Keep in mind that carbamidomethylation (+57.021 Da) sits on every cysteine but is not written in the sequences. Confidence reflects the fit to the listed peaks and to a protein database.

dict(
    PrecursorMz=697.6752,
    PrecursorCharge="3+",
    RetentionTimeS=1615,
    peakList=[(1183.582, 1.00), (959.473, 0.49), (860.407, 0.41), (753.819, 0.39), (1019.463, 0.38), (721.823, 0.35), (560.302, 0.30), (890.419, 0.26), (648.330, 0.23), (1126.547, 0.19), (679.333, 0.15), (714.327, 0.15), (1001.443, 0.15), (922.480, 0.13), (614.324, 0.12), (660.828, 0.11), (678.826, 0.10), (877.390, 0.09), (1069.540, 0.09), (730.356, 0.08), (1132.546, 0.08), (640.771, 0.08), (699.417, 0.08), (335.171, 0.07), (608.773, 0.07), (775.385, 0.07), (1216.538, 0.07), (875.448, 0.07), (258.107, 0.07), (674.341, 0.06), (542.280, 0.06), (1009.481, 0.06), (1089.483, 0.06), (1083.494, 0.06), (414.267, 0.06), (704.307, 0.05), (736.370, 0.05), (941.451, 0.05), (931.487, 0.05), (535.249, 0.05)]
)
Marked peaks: 535.249: b4+, 542.280: y5-H2O+, 560.302: y5+, 648.330: b5+, 674.341: y6+, 775.385: y7+, 860.407: b7+, 890.419: y8+, 931.487: a8+, 941.451: b8-H2O+, 959.473: b8+, 1001.443: y9-H2O+, 1019.463: y9+, 1132.546: y10+, 1183.582: b10-H2O+
Top candidate: KQYDIPDVIEDTNPQTSK [firm, 99%]
PTMs: none
Molecular formula: C90H143N23O34
Calculated mass: 2090.0168 Da
Precursor error: -6.2 ppm
Share of listed intensity explained: 56%
Cleavages seen: 9 of 17
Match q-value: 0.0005
Protein: Cleft lip and palate associated transmembrane protein (PPAR00522_LOCUS17944, A0A7S0YSI7)
Residues: 49-66
Precursor neutral mass: 2090.004 Da

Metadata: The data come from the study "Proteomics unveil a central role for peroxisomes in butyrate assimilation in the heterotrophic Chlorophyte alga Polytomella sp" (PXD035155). The sample originates from Polytomella sp. SAG 198.80. The sample: strain: SAG 198.80; material: cells; medium: HAP medium with acetate (1 gC/L); time: exponential growth phase. The protein sample was treated with trypsin for digestion. For these measurements the instrument was Q Exactive HF.